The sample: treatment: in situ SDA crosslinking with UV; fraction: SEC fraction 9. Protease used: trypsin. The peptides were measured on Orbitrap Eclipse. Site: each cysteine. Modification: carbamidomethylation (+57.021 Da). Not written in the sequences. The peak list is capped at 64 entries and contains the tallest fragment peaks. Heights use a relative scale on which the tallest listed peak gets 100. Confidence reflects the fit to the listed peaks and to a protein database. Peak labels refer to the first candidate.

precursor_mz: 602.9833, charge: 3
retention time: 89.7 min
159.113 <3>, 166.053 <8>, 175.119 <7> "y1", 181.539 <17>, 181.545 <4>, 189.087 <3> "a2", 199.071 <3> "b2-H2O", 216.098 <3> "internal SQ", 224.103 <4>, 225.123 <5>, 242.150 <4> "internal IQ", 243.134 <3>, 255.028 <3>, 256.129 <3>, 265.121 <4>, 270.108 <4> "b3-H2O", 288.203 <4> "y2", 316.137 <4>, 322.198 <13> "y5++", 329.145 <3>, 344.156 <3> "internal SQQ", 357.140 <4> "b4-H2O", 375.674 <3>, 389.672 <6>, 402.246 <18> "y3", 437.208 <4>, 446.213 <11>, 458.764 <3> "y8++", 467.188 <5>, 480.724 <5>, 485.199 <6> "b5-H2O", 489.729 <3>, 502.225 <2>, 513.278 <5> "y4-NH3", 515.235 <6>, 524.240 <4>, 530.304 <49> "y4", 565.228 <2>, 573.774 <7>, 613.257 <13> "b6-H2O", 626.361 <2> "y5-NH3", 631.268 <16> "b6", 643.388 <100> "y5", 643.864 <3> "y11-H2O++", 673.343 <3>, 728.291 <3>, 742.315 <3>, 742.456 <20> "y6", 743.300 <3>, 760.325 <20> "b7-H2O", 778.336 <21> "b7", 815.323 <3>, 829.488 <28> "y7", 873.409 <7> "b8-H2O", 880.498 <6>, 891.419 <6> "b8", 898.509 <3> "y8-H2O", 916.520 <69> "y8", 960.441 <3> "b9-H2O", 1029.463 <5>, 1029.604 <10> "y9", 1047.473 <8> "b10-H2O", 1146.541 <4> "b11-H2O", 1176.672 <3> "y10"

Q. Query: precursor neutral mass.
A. It is 1805.928 Da, since (m/z − 1.00728) × 3 gives that value.

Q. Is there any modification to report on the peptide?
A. No, none to report.

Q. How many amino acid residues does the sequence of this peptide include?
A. 16 residues.

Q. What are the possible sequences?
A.
- ESASQQFLSSVIQNLR | high

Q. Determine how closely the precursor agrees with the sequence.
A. m/z calculated: 602.9830. Resulting error: +0.5 ppm.

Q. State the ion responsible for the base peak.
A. The signal at m/z 643.388 corresponds to y5, namely the last 5 residues (IQNLR), charge 1+.

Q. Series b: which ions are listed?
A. b6, b7 and b8.

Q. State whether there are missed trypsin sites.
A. None were missed.